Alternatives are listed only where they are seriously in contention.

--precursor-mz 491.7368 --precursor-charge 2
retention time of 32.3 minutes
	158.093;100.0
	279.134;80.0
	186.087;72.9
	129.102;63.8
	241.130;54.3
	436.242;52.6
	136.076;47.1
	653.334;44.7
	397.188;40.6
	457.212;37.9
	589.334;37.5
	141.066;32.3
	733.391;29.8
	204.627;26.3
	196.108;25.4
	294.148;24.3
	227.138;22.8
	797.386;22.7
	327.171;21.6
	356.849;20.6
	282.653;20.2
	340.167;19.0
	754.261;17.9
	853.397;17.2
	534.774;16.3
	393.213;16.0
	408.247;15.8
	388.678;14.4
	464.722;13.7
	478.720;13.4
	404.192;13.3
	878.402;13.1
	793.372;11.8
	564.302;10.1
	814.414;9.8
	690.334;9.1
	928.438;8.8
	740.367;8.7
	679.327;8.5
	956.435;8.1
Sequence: NAGSPVYM(ox)K - 0.99
Modifications: oxidation on M8 | Chemical formula: C42H67N11O14S | Error: +0.1 ppm | Matched intensity: 47% | Bonds covered: 5 of 8 | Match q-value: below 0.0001 | From protein: Protein arginine methyltransferase NDUFAF7, mitochondrial (NDUFAF7, Q7L592) | Position in protein: 179-187 | Precursor neutral mass: 981.459 Da | Order not fixed by the main ion series: N1-A2, P5-V6, M8-K9
Peak annotations:
- 294.148: y2
- 457.212: y3
- 653.334: y5
- 327.171: y5^2
- 740.367: y6
- 797.386: y7
- 186.087: b2
- 129.102: y1-18
- 393.213: y3-64
- 589.334: y5-64
- 733.391: y7-64
- 158.093: a2
- 136.076: Y immonium

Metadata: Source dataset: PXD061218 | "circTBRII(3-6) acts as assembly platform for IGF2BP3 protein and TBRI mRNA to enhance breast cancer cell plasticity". Origin (species): Homo sapiens. Recorded for this sample: strain: MDA-MB-231; material: cell lysate; extract: RNA pull-down with biotinylated antisense probe, on-bead tryptic digest. The protein sample was treated with trypsin for digestion. For these measurements the instrument was Orbitrap Exploris 480 and fragmentation was done by HCD.